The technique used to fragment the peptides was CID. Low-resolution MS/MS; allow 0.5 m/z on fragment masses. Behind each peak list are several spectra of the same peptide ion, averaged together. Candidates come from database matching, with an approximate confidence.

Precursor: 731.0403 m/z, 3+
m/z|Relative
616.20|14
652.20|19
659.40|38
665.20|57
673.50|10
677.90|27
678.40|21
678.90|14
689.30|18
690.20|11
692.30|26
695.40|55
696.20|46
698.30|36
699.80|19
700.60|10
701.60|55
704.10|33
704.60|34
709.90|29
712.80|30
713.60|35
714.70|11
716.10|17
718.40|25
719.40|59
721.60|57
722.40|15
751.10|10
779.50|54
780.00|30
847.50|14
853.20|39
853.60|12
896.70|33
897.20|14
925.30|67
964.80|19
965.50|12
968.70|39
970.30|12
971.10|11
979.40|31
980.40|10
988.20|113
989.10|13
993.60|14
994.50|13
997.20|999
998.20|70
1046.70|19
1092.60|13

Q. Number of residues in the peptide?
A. A total of 21 residues.

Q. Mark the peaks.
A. y6 = 678.40, y14^2 = 779.50, y16^2 = 896.70, y18^2 = 968.70, y19^2 = 997.20, y19-H2O^2 = 988.20

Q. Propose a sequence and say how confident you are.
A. VVGSGSFGVVM[+15.9949]QVHLIESDSK
ID confidence: 0.99

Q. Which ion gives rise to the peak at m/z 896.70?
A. Assignment for m/z 896.70: y16^2, i.e. the last 16 residues (SFGVVMQVHLIESDSK), charge 2+.

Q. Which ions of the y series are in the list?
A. y6, y14, y16, y18 and y19.

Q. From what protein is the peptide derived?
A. Protein kinase gsk3 (gsk3, Q10452), residues 37 to 57.